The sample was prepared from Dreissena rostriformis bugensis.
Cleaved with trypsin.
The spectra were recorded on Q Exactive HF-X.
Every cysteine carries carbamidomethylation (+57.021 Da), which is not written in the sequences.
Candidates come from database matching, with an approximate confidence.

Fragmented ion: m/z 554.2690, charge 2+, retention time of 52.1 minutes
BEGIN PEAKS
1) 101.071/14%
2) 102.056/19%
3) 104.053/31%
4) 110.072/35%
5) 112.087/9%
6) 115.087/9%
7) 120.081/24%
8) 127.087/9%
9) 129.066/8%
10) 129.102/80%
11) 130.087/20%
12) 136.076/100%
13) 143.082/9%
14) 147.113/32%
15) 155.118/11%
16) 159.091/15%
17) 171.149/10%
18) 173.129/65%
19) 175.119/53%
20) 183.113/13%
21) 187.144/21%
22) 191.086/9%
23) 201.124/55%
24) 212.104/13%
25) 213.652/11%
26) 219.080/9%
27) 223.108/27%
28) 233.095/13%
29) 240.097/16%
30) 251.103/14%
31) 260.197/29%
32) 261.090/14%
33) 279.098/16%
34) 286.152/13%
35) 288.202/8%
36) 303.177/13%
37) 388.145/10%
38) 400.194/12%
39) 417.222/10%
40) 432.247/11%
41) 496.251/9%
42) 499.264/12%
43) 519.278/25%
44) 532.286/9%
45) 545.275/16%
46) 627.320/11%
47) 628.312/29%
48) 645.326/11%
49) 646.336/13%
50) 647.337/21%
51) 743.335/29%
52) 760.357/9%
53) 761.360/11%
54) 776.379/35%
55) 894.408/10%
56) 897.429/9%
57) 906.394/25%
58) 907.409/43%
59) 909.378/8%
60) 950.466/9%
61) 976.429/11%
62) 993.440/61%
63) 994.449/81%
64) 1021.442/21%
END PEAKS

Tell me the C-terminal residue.
Lysine (K).

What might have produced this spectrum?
{"ISMEQSGDIK": "99%"}

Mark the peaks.
Imm-Q 101.07, Imm-E 102.06, Imm-M 104.05, y1-H2O 129.10, y1-NH3 130.09, y1 147.11, a2 173.13, b2-H2O 183.11, b2 201.12, y2 260.20, internal QSGD 388.15, y4 432.25, y5 519.28, y6 647.34, y7 776.38, y9 994.45

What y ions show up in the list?
y1, y2, y4, y5, y6, y7 and y9.

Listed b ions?
b2.

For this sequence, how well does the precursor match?
Referenced to the computed m/z of 554.2712, the error is -3.9 ppm.